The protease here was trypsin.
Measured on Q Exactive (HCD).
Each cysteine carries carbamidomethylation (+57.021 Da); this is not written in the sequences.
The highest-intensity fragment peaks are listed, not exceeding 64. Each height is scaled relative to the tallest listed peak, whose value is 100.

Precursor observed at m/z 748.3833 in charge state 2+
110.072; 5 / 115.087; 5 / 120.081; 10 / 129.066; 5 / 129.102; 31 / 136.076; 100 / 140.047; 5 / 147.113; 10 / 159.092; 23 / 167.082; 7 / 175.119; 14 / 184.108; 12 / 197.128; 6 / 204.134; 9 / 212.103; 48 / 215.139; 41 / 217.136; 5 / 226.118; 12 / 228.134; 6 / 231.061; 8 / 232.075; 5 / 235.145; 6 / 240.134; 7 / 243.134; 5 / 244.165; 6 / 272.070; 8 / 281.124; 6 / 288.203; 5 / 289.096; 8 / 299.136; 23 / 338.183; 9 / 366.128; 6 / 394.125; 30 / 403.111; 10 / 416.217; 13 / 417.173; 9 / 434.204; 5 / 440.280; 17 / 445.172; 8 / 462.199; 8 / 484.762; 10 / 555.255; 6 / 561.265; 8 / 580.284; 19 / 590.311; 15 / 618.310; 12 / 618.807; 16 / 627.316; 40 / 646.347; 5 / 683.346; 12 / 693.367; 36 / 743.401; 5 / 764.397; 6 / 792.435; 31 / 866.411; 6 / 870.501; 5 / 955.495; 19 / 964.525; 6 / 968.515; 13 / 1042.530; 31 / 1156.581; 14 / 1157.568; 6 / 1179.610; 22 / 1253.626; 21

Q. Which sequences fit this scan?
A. EIPNSYVLNQYR, probability 99%

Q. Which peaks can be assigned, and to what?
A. Imm-Y = 136.076, y(1) = 175.119, PN-28 internal = 184.108, PN internal = 212.103, a(2) = 215.139, LN internal = 228.134, b(2) = 243.134, PNS-18 internal = 281.124, PNS internal = 299.136, y(2) = 338.183, PNSY internal = 462.199, PNSYV internal = 561.265, y(4) = 580.284, y(10)-18^2 = 618.310, y(10)-17^2 = 618.807, y(10)^2 = 627.316, y(5) = 693.367, y(6) = 792.435, y(7) = 955.495, y(8) = 1042.530, y(9) = 1156.581, y(10) = 1253.626

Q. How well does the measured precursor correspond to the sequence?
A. The m/z should be 748.3806 in theory, so the error is +3.6 ppm.

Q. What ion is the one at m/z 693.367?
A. m/z 693.367, ion y(5), the last 5 residues (LNQYR), charge 1+.

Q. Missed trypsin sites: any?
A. It has none.

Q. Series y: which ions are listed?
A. y1, y2, y4, y5, y6, y7, y8, y9 and y10.